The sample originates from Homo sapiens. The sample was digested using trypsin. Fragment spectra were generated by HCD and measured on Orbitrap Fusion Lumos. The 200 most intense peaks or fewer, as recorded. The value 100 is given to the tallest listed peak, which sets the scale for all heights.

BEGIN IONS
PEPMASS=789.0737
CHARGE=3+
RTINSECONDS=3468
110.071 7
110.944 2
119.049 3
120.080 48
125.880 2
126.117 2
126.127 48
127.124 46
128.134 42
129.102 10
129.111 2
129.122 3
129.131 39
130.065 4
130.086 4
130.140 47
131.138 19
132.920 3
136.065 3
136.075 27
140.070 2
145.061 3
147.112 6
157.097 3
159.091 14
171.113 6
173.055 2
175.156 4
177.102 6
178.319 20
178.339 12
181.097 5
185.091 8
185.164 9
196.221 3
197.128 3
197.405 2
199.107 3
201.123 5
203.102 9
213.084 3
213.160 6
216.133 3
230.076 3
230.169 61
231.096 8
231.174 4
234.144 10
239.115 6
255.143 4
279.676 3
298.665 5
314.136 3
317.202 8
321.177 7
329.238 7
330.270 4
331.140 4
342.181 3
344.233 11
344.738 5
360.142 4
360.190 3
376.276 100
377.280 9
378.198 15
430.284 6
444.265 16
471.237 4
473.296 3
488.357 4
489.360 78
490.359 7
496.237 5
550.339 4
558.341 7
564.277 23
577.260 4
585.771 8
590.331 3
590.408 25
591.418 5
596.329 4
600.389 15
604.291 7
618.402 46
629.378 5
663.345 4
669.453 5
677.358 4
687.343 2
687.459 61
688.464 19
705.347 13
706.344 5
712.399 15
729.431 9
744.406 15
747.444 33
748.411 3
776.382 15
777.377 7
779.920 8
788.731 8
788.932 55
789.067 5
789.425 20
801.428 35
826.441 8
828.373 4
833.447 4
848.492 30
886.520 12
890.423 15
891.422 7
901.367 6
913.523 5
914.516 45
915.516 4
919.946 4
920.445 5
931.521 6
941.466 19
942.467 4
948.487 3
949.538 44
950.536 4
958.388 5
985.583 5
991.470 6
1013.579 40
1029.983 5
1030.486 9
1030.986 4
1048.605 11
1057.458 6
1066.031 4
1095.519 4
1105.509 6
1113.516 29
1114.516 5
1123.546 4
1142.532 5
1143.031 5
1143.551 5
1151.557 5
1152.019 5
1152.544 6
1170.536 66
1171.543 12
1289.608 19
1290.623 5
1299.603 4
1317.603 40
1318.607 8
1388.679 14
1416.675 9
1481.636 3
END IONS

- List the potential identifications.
  IVDRIDNDGDGFVTTEELK(tmt)
Estimated confidence: 0.99

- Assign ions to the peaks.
  376.276 y1
489.360 y2
618.402 y3
747.444 y4
848.492 y5
949.538 y6
1048.605 y7
213.160 b2
712.399 b6
826.441 b7
941.466 b8
471.237 b8^2
1113.516 b10
1170.536 b11
585.771 b11^2
1317.603 b12
1416.675 b13
600.389 y3-H2O
729.431 y4-H2O
931.521 y6-H2O
577.260 b11-NH3^2
1299.603 b12-H2O
185.164 a2
1289.608 a12
1388.679 a13
145.061 int DG-CO
173.055 int DG
185.091 int TT-H2O
201.123 int VT
203.102 int TT
230.076 int DN
231.096 int TE
360.142 int TEE
120.080 immonium F
230.169 tag ion
126.117 reporter ion
126.127 reporter ion
127.124 reporter ion
128.134 reporter ion
129.131 reporter ion
130.140 reporter ion
131.138 reporter ion
231.174 tag ion 13C
377.280 y1 13C
490.359 y2 13C
942.467 b8 13C
950.536 y6 13C
1114.516 b10 13C
1171.543 b11 13C
1318.607 b12 13C

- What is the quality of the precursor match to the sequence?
  theoretical_mz=789.0743; error=-0.8 ppm.

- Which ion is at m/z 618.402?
  The peak at m/z 618.402 is assigned to y3, which represents the last 3 residues (ELK), charge 1+.